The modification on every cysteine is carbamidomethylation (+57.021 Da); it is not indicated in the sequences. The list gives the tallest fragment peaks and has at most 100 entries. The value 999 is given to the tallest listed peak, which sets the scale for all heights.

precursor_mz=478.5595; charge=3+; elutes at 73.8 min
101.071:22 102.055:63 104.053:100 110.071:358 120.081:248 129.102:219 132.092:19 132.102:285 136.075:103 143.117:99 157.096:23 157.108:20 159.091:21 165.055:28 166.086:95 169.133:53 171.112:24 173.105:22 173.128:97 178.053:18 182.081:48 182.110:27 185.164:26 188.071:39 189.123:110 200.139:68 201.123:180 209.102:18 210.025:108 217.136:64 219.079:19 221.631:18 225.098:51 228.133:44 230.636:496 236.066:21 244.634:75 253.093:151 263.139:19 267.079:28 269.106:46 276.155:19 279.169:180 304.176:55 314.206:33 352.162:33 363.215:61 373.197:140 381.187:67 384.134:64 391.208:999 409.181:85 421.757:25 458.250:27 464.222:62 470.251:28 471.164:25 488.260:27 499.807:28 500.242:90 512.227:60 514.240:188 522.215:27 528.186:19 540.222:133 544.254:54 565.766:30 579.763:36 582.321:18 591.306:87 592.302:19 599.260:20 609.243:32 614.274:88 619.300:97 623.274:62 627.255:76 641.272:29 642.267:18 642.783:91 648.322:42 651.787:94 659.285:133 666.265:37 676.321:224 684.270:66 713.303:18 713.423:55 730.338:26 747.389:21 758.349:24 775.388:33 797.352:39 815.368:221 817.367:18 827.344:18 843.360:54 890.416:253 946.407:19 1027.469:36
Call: RFSPMGVDHMSGL (99%)
Elemental formula: C61H96N18O18S2
Theoretical neutral mass: 1432.6591 Da
Mass error: -1.7 ppm
Cleavages seen: 11 of 12
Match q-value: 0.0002
From protein: ELAV-like protein 1 (ELAVL1, Q15717)
Stretches of unproven order: R1-F2
Peak identities: 104.053 immonium M; 110.071 immonium H; 120.081 immonium F; 129.102 int. GV-CO; 132.102 y1; 157.096 int. GV; 171.112 y2-H2O; 189.123 y2; 219.079 int. MS; 225.098 int. DH-CO; 244.634 b4^2; 253.093 int. DH; 269.106 int. HM; 276.155 y3; 304.176 b2; 352.162 int. VDH; 363.215 a3; 373.197 b3-H2O; 384.134 int. DHM; 391.208 b3; 409.181 int. GVDH; 470.251 b4-H2O; 471.164 int. DHMS; 488.260 b4; 514.240 b9^2; 544.254 y5; 579.763 b10^2; 591.306 a5; 614.274 b11-H2O^2; 619.300 b5; 623.274 b11^2; 641.272 y6-H2O; 642.783 b12-H2O^2; 648.322 a6; 651.787 b12^2; 659.285 y6; 676.321 b6; 747.389 a7; 758.349 y7; 775.388 b7; 797.352 y8-H2O; 815.368 y8; 890.416 b8; 946.407 y9; 1027.469 b9

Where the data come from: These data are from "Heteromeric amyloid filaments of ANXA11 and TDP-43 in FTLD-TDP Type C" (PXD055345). Organism(s): Homo sapiens. Sample conditions: material: prefrontal cortex, sarkosyl-insoluble filament extract; clinical group: FTLD-TDP type C; extract: sarkosyl-insoluble, chymotrypsin digest; fraction: 1. The digestion used chymotrypsin. MS instrument: Q Exactive Plus | fragmentation: HCD.